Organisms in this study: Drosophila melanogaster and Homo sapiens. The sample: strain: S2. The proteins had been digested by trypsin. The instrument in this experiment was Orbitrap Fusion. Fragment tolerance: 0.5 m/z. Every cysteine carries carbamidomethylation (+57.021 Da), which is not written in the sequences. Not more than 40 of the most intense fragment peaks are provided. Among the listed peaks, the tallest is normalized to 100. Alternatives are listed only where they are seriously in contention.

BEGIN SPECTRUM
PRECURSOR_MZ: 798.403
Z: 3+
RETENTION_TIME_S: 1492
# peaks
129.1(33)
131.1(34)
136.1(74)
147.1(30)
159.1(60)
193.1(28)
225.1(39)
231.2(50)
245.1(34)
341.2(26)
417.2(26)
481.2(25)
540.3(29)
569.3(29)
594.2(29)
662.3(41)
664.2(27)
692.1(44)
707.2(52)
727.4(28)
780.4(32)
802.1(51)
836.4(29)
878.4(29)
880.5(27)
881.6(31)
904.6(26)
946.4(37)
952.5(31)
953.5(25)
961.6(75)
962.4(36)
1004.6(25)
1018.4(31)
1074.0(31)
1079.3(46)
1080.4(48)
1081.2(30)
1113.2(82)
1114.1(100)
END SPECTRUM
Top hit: SHQQLLEDELGGENKENIQLV [99%]
Modified residues: none; Monoisotopic mass: 2392.1870 Da; Intensity explained: 31%; Backbone bonds with an ion: 10 of 20; Species: Drosophila melanogaster; Neutral mass: 2392.187 Da; Residues the ladder does not order: S1-H2, D8-E9, L10-E16, L20-V21
Matched peaks:
b17++ 961.6
b6 707.2
y2 231.2
b9 1080.4
b2 225.1
b18++ 1018.4
b9 13C 1081.2
b7 836.4
b5 594.2
y5-NH3 569.3
y3-H2O 341.2
b16++ 904.6
b4 481.2